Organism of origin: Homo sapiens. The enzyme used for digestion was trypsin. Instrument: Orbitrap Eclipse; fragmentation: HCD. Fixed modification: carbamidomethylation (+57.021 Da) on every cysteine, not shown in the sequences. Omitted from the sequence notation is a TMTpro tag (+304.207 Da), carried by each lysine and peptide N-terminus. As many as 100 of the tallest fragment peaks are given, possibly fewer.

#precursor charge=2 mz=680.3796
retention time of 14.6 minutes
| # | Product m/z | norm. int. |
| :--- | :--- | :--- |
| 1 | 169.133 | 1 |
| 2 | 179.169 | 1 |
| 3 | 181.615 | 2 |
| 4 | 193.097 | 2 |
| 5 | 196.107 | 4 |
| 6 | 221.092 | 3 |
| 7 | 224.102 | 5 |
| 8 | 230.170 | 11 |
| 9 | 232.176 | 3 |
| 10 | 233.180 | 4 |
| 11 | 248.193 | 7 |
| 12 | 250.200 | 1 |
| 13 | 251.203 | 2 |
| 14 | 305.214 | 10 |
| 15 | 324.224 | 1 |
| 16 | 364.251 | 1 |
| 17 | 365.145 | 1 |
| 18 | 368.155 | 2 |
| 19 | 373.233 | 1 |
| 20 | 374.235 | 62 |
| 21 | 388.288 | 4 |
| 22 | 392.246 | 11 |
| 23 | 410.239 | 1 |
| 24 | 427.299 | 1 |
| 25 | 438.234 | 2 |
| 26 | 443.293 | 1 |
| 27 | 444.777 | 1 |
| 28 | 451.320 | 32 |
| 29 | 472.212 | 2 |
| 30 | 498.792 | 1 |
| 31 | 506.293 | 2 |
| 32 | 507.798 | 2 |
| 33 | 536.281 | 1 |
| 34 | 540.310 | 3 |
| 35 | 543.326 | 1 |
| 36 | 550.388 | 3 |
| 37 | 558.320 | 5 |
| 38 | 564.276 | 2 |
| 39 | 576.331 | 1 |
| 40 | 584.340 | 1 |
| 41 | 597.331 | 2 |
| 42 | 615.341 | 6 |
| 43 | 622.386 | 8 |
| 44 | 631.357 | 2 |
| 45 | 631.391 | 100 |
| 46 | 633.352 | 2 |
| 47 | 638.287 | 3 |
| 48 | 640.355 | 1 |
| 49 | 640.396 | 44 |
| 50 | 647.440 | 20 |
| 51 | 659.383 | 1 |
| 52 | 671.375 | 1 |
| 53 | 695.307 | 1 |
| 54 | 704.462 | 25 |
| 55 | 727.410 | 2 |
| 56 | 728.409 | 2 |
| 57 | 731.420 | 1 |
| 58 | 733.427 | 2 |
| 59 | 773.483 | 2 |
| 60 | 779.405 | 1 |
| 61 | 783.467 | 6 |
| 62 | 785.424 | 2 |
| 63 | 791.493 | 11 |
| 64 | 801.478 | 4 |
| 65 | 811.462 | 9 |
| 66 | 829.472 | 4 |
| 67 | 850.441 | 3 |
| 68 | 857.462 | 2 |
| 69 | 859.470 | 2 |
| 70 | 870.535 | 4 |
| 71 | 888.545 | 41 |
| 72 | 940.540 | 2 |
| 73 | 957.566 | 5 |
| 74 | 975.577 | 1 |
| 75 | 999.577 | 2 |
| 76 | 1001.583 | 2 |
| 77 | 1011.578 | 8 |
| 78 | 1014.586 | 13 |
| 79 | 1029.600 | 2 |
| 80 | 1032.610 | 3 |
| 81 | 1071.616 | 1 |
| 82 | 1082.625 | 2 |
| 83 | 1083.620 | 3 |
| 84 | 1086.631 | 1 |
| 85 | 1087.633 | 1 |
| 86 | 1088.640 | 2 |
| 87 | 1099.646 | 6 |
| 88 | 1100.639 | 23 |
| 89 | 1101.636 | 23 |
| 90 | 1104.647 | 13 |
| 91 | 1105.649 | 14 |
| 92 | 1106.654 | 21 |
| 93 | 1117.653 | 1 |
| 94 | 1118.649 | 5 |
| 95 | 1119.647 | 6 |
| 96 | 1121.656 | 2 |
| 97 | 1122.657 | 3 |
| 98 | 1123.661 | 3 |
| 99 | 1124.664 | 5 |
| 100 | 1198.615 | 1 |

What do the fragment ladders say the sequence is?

The precursor appears at m/z 680.3796 with charge 2+; its neutral mass is 1358.745 Da.

The y ladder begins at 19.018 (water plus a proton) and is read from the C-terminus:
y1 451.320: +432.302 = K(+304.21)
y2 550.388: +99.068 = V
y3 647.440: +97.052 = P
y4 704.462: +57.022 = G
y5 791.493: +87.031 = S
y6 888.545: +97.052 = P
Subtract the last y ion from the whole peptide (MH+): 471.21 = S(+79.97) with the terminal +304.21

The spectrum matches S(ph)PSGPVK, whose calculated mass is 1358.746 Da.

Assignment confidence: 0.99
Peak labels:
- 631.391: p-H3PO4++
- 888.545: y6
- 451.320: y1
- 704.462: y4
- 647.440: y3
- 791.493: y5
- 305.214: tag ion
- 811.462: b6-H3PO4
- 615.341: b4-H3PO4
- 558.320: b3-H3PO4
- 870.535: y6-H2O
- 638.287: b3-H2O
- 550.388: y2
- 773.483: y5-H2O
- 438.234: int PSGPV
- 472.212: b1
- 671.375: p-H2O++
- 444.777: y6++
- 695.307: b4-H2O